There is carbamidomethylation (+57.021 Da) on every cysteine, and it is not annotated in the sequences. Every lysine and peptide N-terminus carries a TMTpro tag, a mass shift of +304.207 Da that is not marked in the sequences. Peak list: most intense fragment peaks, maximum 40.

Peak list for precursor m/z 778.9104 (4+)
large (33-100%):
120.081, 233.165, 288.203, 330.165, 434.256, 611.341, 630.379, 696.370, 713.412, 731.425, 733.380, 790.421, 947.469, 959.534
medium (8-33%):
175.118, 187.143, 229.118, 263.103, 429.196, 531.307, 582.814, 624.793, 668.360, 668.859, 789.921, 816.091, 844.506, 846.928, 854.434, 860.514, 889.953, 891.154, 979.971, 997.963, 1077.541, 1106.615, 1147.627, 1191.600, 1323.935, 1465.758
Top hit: EPVTLDFLDAELEDENKEEIR (very strong)
Modified residues: only the fixed ones
Chemical formula: C124[13C]14H220N28[15N]4O48
Calculated monoisotopic mass: 3111.6109 Da
Precursor mass error: +0.5 ppm
Taxon: Homo sapiens
Marked peaks:
m/z 630.379: b3
m/z 434.256: b1
m/z 120.081: imm. F
m/z 330.165: TLD internal
m/z 959.534: b6
m/z 947.469: y13^2+
m/z 713.412: b4-H2O
m/z 731.425: b4
m/z 733.380: y9^2+
m/z 611.341: y7^2+
m/z 288.203: y2
m/z 668.859: y8^2+
m/z 889.953: y12^2+
m/z 1077.541: y15^2+
m/z 175.118: y1
m/z 1465.758: y9
m/z 854.434: y11^2+
m/z 844.506: b5
m/z 1106.615: b7
m/z 263.103: DF internal
m/z 229.118: LD internal
m/z 789.921: y10^2+
m/z 531.307: b2
m/z 429.196: LDAE internal
m/z 1191.600: y17^2+

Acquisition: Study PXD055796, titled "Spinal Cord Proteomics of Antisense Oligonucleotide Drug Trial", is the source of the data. The specimen is from Homo sapiens. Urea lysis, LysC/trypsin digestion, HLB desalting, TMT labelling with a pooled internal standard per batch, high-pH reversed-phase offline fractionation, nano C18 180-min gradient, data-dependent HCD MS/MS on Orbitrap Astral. The peptides result from digestion with trypsin. The spectra come from Orbitrap Astral, and fragmentation was by HCD.